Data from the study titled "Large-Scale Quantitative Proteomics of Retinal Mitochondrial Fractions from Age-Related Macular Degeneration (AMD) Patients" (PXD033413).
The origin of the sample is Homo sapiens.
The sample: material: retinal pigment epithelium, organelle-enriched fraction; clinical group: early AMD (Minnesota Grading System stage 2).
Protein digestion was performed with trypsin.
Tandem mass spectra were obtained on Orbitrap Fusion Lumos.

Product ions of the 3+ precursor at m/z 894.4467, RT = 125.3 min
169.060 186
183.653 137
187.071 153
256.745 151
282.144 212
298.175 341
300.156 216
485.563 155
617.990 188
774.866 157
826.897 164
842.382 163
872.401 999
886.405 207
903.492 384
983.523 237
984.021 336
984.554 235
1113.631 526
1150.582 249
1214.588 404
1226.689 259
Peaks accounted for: y8 (903.492), y10 +PL (1113.631), y17++ (983.523), b2 +EG (187.071), b3 +L (300.156), b2-H2O (169.060), b3-H2O (282.144), y17++ isotope (984.021)
Interpretation: EGLAESEPMIC[Carbamidomethyl]HTLPLPEGFQVVK
Estimated probability: 60%
Next best: something unlisted (40%)
Measured neutral mass: 2680.318 Da